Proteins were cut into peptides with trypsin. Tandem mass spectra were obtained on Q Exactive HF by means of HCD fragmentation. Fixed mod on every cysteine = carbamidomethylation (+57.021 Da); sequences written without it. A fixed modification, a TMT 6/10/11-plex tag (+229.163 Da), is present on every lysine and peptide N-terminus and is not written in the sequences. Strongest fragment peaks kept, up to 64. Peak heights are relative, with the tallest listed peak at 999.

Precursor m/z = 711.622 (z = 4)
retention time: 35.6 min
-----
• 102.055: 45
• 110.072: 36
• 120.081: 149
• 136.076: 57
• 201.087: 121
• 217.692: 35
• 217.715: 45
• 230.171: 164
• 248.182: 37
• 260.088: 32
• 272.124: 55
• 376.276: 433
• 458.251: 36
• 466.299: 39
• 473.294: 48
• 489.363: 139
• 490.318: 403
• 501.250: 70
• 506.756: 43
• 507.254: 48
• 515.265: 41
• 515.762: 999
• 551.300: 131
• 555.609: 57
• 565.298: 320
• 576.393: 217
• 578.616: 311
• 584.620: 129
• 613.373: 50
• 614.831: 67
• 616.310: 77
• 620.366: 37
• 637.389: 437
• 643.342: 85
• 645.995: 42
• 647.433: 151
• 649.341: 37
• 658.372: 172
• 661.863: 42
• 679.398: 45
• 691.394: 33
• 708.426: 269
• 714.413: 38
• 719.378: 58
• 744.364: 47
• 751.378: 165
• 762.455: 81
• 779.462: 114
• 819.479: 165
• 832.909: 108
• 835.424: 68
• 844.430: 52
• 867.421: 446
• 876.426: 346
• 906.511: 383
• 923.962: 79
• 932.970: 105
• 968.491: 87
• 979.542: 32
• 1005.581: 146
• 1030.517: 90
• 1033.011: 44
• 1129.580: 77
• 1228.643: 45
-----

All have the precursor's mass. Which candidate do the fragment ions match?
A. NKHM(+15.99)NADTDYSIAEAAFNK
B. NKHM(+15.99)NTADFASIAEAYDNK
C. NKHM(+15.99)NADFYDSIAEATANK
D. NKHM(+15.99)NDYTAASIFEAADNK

A; NKHM(+15.99)NADTDYSIAEAAFNK.

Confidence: 99%
Identified fragments:
376.276	y1
490.318	y2
637.389	y3
708.426	y4
779.462	y5
979.542	y7
643.342	b7(2+)
751.378	b9(2+)
501.250	b9(3+)
832.909	b10(2+)
555.609	b10(3+)
876.426	b11(2+)
584.620	b11(3+)
932.970	b12(2+)
968.491	b13(2+)
645.995	b13(3+)
1033.011	b14(2+)
473.294	y2-NH3
620.366	y3-NH3
691.394	y4-NH3
867.421	b11-H2O(2+)
923.962	b12-H2O(2+)
201.087	int. AE
272.124	int. AEA
102.055	E immonium
110.072	H immonium
120.081	F immonium
136.076	Y immonium
230.171	tag ion
Likely interfering peptide: VHFTSNDVVSGDASIK [z=3] - b2 466.299, y2 489.363, y3 576.393, y4 647.433, b4 714.413, y5 762.455, y6 819.479, y7 906.511, y8 1005.581, b7 1030.517, b8 1129.580